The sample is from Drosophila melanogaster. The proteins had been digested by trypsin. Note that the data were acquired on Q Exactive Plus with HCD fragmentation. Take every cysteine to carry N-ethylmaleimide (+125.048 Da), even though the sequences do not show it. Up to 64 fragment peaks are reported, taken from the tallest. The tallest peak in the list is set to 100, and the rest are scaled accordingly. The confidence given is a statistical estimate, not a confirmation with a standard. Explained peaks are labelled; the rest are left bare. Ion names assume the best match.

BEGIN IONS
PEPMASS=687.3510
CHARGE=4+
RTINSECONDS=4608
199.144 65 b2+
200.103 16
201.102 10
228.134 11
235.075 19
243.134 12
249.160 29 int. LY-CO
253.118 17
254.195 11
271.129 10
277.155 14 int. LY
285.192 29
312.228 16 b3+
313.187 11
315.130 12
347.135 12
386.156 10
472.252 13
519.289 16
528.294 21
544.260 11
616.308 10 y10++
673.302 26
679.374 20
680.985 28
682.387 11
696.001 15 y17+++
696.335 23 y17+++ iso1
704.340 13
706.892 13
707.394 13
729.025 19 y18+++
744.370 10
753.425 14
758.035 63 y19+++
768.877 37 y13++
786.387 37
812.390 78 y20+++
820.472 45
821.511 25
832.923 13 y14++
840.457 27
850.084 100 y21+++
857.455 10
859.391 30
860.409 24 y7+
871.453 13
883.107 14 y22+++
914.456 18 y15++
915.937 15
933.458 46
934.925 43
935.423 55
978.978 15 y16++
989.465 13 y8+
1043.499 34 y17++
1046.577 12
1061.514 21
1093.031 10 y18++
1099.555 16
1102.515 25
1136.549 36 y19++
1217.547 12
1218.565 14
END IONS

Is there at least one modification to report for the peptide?
Modifications to report: none.

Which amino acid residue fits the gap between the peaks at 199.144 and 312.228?
Delta = 113.084; match: leucine or isoleucine (L/I) (residue mass 113.084).

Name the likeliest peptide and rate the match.
VVLYSVEEYKPAHNKEWGFHSAR [99%]